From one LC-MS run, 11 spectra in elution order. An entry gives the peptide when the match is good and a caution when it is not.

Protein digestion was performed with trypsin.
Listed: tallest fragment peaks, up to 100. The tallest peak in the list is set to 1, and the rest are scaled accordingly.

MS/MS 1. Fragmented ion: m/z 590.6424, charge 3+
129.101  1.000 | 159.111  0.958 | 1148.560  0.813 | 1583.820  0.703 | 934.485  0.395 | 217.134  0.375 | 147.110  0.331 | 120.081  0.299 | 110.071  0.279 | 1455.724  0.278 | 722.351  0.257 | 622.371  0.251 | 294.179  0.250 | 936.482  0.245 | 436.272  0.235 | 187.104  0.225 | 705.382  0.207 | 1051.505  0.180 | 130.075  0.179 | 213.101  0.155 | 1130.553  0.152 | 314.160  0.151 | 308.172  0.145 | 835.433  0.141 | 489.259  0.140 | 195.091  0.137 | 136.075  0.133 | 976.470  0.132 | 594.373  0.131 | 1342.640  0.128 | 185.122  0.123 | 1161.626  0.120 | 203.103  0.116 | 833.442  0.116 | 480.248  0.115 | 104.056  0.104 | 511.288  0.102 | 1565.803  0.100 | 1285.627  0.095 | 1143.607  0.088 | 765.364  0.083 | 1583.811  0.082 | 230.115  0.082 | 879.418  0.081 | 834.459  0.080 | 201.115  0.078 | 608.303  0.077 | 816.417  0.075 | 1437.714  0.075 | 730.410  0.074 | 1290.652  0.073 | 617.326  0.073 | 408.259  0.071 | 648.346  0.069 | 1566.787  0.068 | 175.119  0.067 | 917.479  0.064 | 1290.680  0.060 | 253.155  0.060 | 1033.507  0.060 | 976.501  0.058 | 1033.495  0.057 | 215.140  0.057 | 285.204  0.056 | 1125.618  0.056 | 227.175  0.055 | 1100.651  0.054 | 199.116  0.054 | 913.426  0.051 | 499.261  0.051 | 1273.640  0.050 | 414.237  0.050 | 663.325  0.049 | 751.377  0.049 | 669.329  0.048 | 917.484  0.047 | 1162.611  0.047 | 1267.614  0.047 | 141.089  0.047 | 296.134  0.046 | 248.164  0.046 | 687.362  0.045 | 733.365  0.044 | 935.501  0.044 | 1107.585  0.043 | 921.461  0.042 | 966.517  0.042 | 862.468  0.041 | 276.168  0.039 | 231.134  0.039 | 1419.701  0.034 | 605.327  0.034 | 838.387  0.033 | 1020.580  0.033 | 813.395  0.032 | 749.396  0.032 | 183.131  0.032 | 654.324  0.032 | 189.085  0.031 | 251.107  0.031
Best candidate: SVKLGHPDTLNQGEFK - 99%
Theoretical neutral mass: 1768.9108 Da; Cleavages seen: 12 of 15; Residues the ladder does not order: S1-V2, G13-E14, F15-K16
Ions assigned: imm(H) 110.071 | imm(F) 120.081 | y1-H2O 129.101 | a2 159.111 | internal-TL 215.140 | y2 294.179 | internal-LGH 308.172 | y4 480.248 | a6 594.373 | y5 608.303 | b6 622.371 | y6 722.351 | y15-NH3^2 833.442 | b8 834.459 | y7 835.433 | b9-H2O 917.484 | b9 935.501 | y8 936.482 | y9-H2O 1033.495 | y9 1051.505 | y10-H2O 1130.553 | y10 1148.560 | b11 1162.611 | y11-H2O 1267.614 | b12-NH3 1273.640 | y11 1285.627 | b12 1290.680 | y12 1342.640 | y13-H2O 1437.714 | y13 1455.724 | y14-H2O 1565.803 | y14-NH3 1566.787 | y14 1583.820

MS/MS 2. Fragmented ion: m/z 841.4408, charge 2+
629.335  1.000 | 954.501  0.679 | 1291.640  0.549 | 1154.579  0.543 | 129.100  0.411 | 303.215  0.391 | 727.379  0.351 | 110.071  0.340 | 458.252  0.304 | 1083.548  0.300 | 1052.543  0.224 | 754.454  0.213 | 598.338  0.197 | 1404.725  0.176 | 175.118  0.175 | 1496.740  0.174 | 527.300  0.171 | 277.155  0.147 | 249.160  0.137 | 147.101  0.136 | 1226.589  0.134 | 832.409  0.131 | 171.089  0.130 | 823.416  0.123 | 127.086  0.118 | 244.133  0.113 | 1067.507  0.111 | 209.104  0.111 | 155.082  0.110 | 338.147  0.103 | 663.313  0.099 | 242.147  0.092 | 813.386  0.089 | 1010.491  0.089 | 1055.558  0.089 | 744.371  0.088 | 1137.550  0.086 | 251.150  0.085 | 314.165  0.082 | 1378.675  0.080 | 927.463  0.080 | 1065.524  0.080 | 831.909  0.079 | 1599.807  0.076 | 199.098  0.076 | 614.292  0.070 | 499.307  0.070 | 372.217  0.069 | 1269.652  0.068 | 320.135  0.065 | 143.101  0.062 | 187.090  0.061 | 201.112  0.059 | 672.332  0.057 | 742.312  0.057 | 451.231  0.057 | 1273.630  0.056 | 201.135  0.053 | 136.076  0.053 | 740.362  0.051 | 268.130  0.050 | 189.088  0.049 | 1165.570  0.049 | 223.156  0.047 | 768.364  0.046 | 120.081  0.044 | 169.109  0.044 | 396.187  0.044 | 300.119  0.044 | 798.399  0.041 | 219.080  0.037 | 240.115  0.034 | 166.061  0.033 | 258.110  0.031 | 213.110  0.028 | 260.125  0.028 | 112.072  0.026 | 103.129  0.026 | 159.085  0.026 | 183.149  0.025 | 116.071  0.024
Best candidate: YIIHAEPIDPNDKR at M+1 - 99%
Theoretical neutral mass: 1679.8631 Da; Cleavages seen: 9 of 13; Residues the ladder does not order: Y1-I2, P7-I8, P10-D12
Ions assigned: imm(H) 110.071 | imm(Y) 136.076 | y1 175.118 | internal-HA 209.104 | internal-IH-CO 223.156 | a2 249.160 | internal-IH 251.150 | b2 277.155 | y2 303.215 | internal-HAE-H2O 320.135 | internal-HAE 338.147 | internal-IHAE 451.231 | a4 499.307 | b4 527.300 | b5 598.338 | y5 629.335 | b6 727.379 | y6 744.371 | y8 954.501 | b9 1052.543 | y9-H2O 1065.524 | y9 1083.548 | y10-NH3 1137.550 | y10 1154.579 | y11-H2O 1273.630 | y11 1291.640 | b12 1378.675 | y12 1404.725

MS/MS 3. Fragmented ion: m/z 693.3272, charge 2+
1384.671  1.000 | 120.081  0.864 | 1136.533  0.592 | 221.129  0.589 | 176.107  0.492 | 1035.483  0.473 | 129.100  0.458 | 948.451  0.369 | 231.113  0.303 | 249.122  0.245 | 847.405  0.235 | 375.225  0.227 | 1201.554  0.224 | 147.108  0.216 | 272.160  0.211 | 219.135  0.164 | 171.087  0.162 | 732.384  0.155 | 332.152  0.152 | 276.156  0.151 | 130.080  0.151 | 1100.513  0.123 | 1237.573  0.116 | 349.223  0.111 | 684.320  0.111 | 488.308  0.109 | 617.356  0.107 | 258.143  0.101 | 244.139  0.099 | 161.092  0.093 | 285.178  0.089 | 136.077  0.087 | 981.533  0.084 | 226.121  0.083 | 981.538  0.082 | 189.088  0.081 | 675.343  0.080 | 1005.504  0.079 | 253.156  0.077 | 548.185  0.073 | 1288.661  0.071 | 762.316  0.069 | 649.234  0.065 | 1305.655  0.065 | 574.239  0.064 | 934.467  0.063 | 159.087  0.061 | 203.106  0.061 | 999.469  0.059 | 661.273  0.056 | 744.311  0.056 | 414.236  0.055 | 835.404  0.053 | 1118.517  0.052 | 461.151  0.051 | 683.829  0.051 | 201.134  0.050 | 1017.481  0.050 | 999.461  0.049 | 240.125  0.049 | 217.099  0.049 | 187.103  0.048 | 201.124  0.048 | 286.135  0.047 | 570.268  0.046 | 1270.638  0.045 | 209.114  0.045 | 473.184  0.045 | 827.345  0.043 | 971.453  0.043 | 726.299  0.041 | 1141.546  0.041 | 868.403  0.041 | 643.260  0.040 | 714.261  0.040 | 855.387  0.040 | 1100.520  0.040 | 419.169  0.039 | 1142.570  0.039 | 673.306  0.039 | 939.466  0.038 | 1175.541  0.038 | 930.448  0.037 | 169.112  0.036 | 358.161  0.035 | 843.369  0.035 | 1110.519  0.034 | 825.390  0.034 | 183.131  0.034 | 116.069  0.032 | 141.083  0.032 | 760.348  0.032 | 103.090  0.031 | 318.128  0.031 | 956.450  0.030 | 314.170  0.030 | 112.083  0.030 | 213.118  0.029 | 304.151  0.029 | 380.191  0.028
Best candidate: FTTSTDDEIVEK at M+1 - 99%
Theoretical neutral mass: 1383.6406 Da; Cleavages seen: 10 of 11; Residues the ladder does not order: E11-K12
Ions assigned: imm(F) 120.081 | internal-TS-CO 161.092 | internal-TS 189.088 | a2 221.129 | b2-H2O 231.113 | b2 249.122 | y2-H2O 258.143 | y2 276.156 | internal-DEI 358.161 | y3 375.225 | internal-TDDE 461.151 | y4 488.308 | y5 617.356 | parent-H2O^2 683.829 | parent-NH3^2 684.320 | y6 732.384 | y7 847.405 | y8-H2O 930.448 | y8 948.451 | y9-H2O 1017.481 | y9 1035.483 | y10-H2O 1118.517 | y10 1136.533 | y11 1237.573

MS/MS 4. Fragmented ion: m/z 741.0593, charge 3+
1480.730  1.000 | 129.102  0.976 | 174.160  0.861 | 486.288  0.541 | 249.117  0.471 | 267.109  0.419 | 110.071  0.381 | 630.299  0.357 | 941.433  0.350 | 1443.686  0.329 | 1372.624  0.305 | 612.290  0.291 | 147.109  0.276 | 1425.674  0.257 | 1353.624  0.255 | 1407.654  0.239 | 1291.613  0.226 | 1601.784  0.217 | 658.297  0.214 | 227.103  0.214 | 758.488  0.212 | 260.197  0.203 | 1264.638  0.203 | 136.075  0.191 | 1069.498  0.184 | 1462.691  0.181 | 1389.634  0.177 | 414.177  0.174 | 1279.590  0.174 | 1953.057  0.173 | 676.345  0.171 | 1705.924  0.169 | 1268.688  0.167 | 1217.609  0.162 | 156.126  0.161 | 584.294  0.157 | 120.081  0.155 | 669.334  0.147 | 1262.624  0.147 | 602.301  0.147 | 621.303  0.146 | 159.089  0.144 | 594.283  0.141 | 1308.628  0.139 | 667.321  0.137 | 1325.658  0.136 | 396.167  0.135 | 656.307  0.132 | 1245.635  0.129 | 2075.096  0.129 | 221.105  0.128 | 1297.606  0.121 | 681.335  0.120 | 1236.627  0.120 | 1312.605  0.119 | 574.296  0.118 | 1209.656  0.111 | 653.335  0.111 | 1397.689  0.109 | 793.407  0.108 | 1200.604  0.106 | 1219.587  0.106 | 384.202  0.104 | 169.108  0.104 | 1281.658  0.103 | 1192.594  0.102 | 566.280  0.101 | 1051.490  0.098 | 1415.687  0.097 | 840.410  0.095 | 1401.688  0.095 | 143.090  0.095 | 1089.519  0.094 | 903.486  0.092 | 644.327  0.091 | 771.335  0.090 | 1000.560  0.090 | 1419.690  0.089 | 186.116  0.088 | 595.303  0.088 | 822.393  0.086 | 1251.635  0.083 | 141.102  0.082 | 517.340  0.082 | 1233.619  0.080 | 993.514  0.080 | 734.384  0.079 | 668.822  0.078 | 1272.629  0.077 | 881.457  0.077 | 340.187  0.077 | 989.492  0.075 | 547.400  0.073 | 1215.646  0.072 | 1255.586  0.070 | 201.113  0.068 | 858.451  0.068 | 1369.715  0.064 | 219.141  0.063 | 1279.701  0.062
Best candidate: EHFVNNVVAHASNISIPEIK at M+3 - 98%
Theoretical neutral mass: 2217.1542 Da; Cleavages seen: 10 of 19; Residues the ladder does not order: E1-H2, N5-V7, A9-H10, S12-N13, I14-I16, P17-E18, I19-K20
Ions assigned: imm(H) 110.071 | imm(F) 120.081 | y1-H2O 129.102 | y3-H2O^2 186.116 | y2 260.197 | b2 267.109 | b3-H2O 396.167 | b3 414.177 | y4 486.288 | b10^2 574.296 | b12-H2O^2 644.327 | parent-NH3^3 734.384 | b7-H2O 822.393 | b7 840.410 | y9 1000.560 | b11-H2O 1200.604 | y12 1279.701 | b13-H2O 1401.688 | b13 1419.690 | b15-H2O 1601.784 | y16 1705.924

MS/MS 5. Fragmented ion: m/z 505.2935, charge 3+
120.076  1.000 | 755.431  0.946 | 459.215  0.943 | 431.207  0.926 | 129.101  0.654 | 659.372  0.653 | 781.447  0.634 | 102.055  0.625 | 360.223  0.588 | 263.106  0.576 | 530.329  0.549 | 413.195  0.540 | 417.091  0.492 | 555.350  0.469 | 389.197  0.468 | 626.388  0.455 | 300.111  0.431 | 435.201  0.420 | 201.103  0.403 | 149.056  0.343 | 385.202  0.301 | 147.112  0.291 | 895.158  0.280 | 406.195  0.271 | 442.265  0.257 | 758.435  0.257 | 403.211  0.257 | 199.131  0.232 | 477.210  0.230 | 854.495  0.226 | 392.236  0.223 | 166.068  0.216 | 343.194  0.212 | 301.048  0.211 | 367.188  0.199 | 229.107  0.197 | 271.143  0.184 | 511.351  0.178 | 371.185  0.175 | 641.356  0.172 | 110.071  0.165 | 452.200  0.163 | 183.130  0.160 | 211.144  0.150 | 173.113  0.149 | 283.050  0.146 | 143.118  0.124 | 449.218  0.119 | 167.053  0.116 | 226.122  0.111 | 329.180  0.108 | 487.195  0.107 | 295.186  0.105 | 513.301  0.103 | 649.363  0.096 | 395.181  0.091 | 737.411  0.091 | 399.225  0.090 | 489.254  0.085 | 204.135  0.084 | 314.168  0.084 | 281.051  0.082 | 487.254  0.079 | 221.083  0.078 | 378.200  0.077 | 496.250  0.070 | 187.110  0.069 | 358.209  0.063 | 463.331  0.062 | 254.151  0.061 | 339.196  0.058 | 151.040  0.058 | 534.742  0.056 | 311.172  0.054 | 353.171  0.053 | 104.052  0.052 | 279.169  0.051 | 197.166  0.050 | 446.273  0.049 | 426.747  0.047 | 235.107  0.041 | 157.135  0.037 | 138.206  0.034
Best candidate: KAELLAEVEAVVNK at M+1 - 99%
Theoretical neutral mass: 1511.8559 Da; Cleavages seen: 9 of 13; Residues the ladder does not order: K1-E3, A10-V11, V12-N13
Ions assigned: imm(E) 102.055 | y1-H2O 129.101 | y1 147.112 | b3-H2O 311.172 | internal-AEL 314.168 | b3 329.180 | y3-NH3 343.194 | y3 360.223 | internal-VEAV 399.225 | b4 442.265 | y5-NH3 513.301 | y5 530.329 | b5 555.350 | b6 626.388 | y6-H2O 641.356 | y6 659.372 | b7-H2O 737.411 | b7 755.431 | y7 758.435 | b8 854.495

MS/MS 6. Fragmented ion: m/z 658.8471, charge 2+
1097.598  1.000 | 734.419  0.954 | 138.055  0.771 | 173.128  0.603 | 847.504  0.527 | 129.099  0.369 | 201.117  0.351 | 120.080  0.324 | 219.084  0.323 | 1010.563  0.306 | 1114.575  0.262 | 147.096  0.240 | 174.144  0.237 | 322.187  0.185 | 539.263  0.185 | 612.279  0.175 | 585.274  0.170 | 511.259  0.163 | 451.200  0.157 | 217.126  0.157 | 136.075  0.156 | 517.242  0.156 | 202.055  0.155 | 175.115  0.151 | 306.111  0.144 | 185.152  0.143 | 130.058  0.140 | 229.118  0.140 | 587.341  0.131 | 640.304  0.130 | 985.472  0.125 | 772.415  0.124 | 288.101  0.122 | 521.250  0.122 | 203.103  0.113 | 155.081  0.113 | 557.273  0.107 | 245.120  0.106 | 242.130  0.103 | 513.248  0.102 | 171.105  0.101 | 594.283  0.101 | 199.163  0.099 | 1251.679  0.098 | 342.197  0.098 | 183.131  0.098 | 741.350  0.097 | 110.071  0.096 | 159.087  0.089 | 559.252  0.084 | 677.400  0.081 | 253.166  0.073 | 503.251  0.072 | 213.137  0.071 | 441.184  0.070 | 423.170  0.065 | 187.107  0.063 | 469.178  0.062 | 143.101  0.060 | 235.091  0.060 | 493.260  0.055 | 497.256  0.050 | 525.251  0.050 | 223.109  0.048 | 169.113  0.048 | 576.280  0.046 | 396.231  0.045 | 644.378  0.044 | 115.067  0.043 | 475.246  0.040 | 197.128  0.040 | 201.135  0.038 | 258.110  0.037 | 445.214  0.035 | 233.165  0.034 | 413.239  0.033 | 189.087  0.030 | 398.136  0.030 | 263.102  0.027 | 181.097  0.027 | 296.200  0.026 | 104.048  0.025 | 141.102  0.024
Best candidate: AM(+15.99)SYIGLLEFR at M+1 - 90%
Theoretical neutral mass: 1314.6642 Da; Cleavages seen: 6 of 10; Residues the ladder does not order: A1-M2, L7-E9, F10-R11
Ions assigned: imm(F) 120.080 | imm(Y) 136.075 | b2-CH4SO 155.081 | b3-H2O 288.101 | b3 306.111 | y2 322.187 | internal-M(+15.99)SY 398.136 | internal-GLLE 413.239 | a4 441.184 | b4 469.178 | y5 677.400 | y6 734.419 | y7 847.504 | y8 1010.563 | y9 1097.598

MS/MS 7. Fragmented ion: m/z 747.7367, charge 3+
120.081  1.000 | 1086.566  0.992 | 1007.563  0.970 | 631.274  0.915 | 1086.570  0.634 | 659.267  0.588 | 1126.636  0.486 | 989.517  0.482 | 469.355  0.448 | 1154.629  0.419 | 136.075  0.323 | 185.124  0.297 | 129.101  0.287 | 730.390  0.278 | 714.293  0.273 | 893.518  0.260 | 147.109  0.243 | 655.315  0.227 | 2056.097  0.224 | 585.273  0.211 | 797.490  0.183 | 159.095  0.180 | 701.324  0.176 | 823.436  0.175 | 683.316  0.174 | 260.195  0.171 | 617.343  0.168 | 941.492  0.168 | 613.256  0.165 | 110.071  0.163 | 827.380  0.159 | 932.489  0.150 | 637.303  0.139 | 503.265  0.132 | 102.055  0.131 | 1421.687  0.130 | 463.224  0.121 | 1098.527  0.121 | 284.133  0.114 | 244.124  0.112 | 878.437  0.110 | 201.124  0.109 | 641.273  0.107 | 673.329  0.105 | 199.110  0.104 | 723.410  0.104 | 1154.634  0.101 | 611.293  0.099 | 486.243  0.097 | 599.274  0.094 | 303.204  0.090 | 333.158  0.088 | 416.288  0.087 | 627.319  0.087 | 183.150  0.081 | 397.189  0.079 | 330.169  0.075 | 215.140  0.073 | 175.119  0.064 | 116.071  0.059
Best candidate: ALVDRPALGNFPGSDLEDILK at M+1 - 90%
Theoretical neutral mass: 2239.1848 Da; Cleavages seen: 9 of 20; Residues the ladder does not order: A1-L2, V3-A7, L8-G9, S14-L16, E17-I19, L20-K21
Ions assigned: imm(E) 102.055 | imm(F) 120.081 | y1-H2O 129.101 | y2 260.195 | y5 617.343 | b7 723.410 | b9 893.518 | y8 932.489 | y9 989.517 | b10 1007.563 | y10 1086.566 | a11 1126.636 | b11 1154.634 | y19 2056.097

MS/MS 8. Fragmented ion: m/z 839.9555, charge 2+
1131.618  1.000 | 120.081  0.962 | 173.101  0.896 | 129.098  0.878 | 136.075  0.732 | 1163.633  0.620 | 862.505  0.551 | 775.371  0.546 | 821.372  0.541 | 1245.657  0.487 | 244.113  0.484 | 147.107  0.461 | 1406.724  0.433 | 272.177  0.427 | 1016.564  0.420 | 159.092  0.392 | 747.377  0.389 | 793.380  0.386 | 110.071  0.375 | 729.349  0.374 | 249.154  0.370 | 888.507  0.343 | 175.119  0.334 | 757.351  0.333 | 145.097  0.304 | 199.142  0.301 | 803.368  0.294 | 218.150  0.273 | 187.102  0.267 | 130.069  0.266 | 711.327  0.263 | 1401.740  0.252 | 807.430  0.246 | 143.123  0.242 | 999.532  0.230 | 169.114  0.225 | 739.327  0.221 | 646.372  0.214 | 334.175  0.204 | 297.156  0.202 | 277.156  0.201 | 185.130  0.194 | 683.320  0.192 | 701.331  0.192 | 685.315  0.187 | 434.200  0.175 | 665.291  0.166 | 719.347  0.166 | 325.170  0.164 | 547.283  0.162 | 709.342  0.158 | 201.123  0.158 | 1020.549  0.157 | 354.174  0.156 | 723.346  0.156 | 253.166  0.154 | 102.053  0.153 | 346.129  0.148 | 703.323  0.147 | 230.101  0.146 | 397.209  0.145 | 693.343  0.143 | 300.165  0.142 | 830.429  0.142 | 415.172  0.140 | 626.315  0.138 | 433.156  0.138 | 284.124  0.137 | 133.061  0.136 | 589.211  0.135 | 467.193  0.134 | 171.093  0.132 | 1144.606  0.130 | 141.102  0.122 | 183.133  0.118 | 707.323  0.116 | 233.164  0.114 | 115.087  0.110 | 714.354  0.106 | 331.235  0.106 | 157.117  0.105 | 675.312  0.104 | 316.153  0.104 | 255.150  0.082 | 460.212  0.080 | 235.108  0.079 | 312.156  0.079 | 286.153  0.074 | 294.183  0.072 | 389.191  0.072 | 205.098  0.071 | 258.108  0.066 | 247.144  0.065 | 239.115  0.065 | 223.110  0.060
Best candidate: YLGVNPNLFIIGSDR at M+1 - 99%
Theoretical neutral mass: 1676.8886 Da; Cleavages seen: 8 of 14; Residues the ladder does not order: Y1-L2, P6-L8, F9-I10, G12-D14
Ions assigned: imm(F) 120.081 | imm(Y) 136.075 | y1 175.119 | b2 277.156 | b3 334.175 | y4 434.200 | b5 547.283 | y7 807.430 | y9-H2O 1016.564 | b10 1131.618 | y11 1245.657 | y13 1401.740

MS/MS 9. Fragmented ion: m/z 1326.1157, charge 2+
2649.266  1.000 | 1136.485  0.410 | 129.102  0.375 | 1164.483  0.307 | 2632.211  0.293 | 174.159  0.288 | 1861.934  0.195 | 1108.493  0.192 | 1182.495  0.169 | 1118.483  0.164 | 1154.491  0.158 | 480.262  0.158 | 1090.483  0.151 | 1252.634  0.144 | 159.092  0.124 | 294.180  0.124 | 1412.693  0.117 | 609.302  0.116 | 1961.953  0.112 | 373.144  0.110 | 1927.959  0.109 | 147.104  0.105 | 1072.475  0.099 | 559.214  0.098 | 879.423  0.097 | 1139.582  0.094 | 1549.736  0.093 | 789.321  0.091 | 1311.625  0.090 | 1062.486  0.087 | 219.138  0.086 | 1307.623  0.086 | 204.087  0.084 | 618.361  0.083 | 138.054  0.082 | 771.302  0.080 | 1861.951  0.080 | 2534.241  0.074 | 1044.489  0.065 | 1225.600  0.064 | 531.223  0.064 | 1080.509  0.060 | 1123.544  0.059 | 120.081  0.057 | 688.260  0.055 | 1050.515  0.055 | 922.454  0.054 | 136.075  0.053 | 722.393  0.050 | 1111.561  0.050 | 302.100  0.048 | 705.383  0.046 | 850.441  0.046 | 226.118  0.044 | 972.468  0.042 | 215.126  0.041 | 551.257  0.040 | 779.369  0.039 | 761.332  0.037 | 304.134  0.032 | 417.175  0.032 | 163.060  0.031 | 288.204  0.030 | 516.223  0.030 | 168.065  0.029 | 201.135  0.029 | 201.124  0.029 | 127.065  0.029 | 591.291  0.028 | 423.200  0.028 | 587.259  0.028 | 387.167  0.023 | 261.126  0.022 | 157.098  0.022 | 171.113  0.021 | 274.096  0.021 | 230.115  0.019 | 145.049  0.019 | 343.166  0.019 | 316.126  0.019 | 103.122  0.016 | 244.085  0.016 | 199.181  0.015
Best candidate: EGEAWETPLSHTFNAEQIEWFK at M+2 - 90%
Theoretical neutral mass: 2648.2183 Da; Cleavages seen: 9 of 21; Residues the ladder does not order: E1-S10, F13-N14, A15-E16, F21-K22
Ions assigned: imm(F) 120.081 | y1-H2O 129.102 | imm(W) 159.092 | y2 294.180 | y3 480.262 | y4-H2O 591.291 | y4 609.302 | y5 722.393 | y6 850.441 | y8 1050.515 | y18-NH3^2 1123.544 | y10 1311.625 | y11 1412.693 | y12 1549.736

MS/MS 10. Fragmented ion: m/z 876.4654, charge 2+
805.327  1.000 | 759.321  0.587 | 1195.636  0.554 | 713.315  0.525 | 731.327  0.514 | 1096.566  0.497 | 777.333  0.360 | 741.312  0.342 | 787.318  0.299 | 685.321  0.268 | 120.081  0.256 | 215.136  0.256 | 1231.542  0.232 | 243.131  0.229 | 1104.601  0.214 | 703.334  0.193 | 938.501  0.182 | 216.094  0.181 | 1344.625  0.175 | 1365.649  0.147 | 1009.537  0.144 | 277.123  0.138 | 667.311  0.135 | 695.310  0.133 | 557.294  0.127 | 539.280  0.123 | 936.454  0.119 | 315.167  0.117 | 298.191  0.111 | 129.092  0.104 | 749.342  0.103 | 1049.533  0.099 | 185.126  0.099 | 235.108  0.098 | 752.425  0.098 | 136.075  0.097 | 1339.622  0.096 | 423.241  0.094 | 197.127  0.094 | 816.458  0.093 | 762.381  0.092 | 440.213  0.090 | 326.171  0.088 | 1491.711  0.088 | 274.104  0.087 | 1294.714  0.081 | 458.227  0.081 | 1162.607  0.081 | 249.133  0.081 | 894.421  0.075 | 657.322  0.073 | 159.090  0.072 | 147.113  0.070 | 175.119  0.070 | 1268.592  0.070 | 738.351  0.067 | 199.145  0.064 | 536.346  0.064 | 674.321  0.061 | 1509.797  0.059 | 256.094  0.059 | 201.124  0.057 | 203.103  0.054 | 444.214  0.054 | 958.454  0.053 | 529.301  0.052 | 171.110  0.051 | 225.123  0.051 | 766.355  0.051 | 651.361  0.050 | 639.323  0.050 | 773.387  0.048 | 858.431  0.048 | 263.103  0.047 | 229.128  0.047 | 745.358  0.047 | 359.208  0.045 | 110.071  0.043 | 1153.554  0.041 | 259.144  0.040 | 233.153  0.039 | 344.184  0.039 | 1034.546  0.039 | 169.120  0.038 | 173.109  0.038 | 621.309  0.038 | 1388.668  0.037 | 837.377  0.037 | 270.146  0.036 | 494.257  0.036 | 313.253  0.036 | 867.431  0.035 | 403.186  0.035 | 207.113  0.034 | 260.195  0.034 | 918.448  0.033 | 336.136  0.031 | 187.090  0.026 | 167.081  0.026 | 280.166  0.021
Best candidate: none found

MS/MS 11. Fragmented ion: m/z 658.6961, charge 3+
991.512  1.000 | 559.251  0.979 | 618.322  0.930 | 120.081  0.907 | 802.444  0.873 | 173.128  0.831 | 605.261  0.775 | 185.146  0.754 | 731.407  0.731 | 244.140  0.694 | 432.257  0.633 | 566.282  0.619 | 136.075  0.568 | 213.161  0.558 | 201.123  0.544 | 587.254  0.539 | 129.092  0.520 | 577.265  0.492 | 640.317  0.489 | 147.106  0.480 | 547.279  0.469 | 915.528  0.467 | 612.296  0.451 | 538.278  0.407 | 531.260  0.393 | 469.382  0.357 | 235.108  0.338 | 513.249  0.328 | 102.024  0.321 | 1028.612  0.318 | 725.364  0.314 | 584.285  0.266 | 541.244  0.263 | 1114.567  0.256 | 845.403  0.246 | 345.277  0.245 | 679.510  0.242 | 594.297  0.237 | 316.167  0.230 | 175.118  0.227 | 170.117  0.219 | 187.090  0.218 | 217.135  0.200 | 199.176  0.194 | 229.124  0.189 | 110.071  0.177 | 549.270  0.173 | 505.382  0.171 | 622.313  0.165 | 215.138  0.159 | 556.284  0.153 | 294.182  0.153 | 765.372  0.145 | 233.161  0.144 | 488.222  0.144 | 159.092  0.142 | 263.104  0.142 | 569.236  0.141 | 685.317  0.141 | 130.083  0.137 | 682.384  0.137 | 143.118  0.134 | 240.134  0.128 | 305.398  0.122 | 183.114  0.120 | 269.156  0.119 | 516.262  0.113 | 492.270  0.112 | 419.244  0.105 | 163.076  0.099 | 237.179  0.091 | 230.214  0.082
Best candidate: SLQSTDNVVLLAIADGLSR at M+2 - 99%
Theoretical neutral mass: 1971.0637 Da; Cleavages seen: 10 of 18; Residues the ladder does not order: S1-L2, Q3-V8, G16-S18
Ions assigned: a2 173.128 | y1 175.118 | b2-H2O 183.114 | b2 201.123 | y2-H2O 244.140 | y4 432.257 | y5 547.279 | y6 618.322 | y7 731.407 | y8 802.444 | b8 845.403 | y9 915.528 | y10 1028.612